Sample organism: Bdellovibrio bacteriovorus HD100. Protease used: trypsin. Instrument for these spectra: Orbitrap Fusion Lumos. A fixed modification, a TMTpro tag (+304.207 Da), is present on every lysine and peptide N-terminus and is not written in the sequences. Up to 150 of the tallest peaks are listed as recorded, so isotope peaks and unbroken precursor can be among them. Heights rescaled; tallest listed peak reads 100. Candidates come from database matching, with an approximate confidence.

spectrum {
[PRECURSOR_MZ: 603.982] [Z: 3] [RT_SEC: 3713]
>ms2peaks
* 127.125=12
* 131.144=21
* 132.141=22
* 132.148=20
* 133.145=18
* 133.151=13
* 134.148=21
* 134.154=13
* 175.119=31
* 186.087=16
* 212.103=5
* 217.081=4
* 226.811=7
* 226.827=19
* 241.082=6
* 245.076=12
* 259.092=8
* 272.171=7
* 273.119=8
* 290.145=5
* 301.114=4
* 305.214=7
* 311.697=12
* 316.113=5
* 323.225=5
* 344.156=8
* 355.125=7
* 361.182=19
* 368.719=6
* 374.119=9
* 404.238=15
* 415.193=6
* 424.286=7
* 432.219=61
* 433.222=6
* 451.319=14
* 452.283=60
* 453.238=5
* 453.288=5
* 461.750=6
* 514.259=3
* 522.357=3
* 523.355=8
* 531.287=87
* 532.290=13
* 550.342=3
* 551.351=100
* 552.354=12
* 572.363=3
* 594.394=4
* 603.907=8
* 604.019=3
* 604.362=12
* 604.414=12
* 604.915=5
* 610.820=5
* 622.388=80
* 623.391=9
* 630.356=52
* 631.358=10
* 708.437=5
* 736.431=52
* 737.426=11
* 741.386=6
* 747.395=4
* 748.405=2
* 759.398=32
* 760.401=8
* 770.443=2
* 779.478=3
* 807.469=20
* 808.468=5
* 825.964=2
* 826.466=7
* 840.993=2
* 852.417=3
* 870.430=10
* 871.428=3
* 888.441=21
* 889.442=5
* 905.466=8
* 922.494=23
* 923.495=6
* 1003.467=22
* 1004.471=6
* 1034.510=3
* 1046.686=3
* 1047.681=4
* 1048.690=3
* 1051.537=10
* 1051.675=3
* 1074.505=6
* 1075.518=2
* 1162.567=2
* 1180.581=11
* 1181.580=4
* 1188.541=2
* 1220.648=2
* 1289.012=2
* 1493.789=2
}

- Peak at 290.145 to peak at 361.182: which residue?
  With a residue mass of 71.037, alanine (A) matches the gap of 71.037.

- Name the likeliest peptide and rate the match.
  FVANADEEVVAADR
Chance of being right: 99%

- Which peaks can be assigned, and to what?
  127.13 reporter ion, 131.14 reporter ion, 132.14 reporter ion, 132.15 reporter ion, 133.15 reporter ion, 133.15 reporter ion, 134.15 reporter ion, 134.15 reporter ion, 175.12 y1, 186.09 AN internal, 217.08 DE-CO internal, 241.08 EE-H2O internal, 245.08 DE internal, 259.09 EE internal, 273.12 y2-NH3, 290.15 y2, 301.11 NAD internal, 305.21 tag ion, 316.11 ADE internal, 344.16 y3-NH3, 361.18 y3, 374.12 DEE internal, 415.19 y4-NH3, 424.29 a1, 432.22 y4, 433.22 y4 isotope, 452.28 b1, 453.29 b1 isotope, 514.26 y5-NH3, 523.36 a2, 531.29 y5, 532.29 y5 isotope, 551.35 b2, 552.35 b2 isotope, 594.39 a3, 622.39 b3, 623.39 b3 isotope, 630.36 y6, 631.36 y6 isotope, 708.44 a4, 736.43 b4, 741.39 y7-H2O, 759.40 y7, 760.40 y7 isotope, 807.47 b5, 808.47 b5 isotope, 870.43 y8-H2O, 871.43 y8-H2O isotope, 888.44 y8, 889.44 y8 isotope, 905.47 b6-NH3, 922.49 b6, 923.50 b6 isotope, 1003.47 y9, 1004.47 y9 isotope, 1034.51 b7-NH3, 1051.54 b7, 1074.51 y10, 1162.57 b8-H2O, 1180.58 b8, 1181.58 b8 isotope, 1188.54 y11

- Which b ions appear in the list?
  b1, b2, b3, b4, b5, b6, b7 and b8.